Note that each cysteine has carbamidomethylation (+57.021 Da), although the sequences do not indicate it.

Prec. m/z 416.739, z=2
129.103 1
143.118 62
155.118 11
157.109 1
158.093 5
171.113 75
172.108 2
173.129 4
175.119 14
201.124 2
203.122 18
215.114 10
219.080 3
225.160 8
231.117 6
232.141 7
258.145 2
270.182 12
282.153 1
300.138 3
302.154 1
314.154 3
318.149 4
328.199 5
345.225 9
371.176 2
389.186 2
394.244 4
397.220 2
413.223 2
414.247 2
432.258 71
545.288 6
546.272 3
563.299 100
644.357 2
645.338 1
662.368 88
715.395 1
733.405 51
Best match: VAVMSIGR
Est. probability: 0.99
Chemical formula: C35H65N11O10S
Share of listed intensity explained: 94%
Neutral mass: 831.463 Da
Fragment assignments:
175.119 → y(1)
232.141 → y(2)
345.225 → y(3)
432.258 → y(4)
563.299 → y(5)
282.153 → y(5)^2
662.368 → y(6)
733.405 → y(7)
171.113 → b(2)
270.182 → b(3)
157.109 → y(1)-18
158.093 → y(1)-17
215.114 → y(2)-17
328.199 → y(3)-17
414.247 → y(4)-18
545.288 → y(5)-18
546.272 → y(5)-17
644.357 → y(6)-18
645.338 → y(6)-17
715.395 → y(7)-18
143.118 → a(2)
173.129 → int SI-28
201.124 → int SI
203.122 → int VM-28
219.080 → int MS
231.117 → int VM
258.145 → int SIG
300.138 → int VMS-18
302.154 → int AVM
318.149 → int VMS
389.186 → int AVMS

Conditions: Organisms in this study: Sulfurospirillum multivorans and Sulfurospirillum cavolei NBRC 109482. Recorded for this sample: material: cells; extract: crude extract, short SDS gel cleanup. The proteins underwent trypsin digestion. Instrument and fragmentation method: Orbitrap Fusion, HCD.